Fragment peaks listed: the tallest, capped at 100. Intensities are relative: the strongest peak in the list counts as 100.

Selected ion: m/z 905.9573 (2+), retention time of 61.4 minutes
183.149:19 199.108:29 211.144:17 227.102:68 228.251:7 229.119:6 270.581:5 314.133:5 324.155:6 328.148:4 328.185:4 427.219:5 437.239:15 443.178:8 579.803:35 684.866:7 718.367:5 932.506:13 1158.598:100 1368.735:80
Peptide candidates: {"TDPEPLPETIEELATR": "90%"}
Modified residues: none
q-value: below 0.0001
From protein: Tryptophan--tRNA ligase (trpS, Q9AC05)
Protein's organism: Caulobacter vibrioides
Precursor neutral mass: 1809.900 Da
Order not shown by the fragments: T1-P3, P5-L6, P7-E8, T9-I10, E11-R16
Interpreted peaks: 1158.598 [y10] | 1368.735 [y12] | 227.102 [internal PE] | 579.803 [y10^2+] | 199.108 [internal PE-CO] | 183.149 [internal PL-CO] | 211.144 [internal PL] | 437.239 [internal PEPL] | 932.506 [y8] | 443.178 [b4] | 684.866 [y12^2+] | 324.155 [internal PEP] | 314.133 [b3] | 718.367 [y6] | 328.148 [internal PET]

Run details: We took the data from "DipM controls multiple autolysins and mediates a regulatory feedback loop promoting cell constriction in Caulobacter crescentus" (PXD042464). The sample was sourced from Caulobacter vibrioides. Recorded for this sample: strain: NA1000 derivative; material: cells; extract: anti-FLAG co-immunoprecipitation after formaldehyde crosslinking. The peptides come from proteins digested with trypsin. Precursors were fragmented using HCD; instrument: Q Exactive Plus.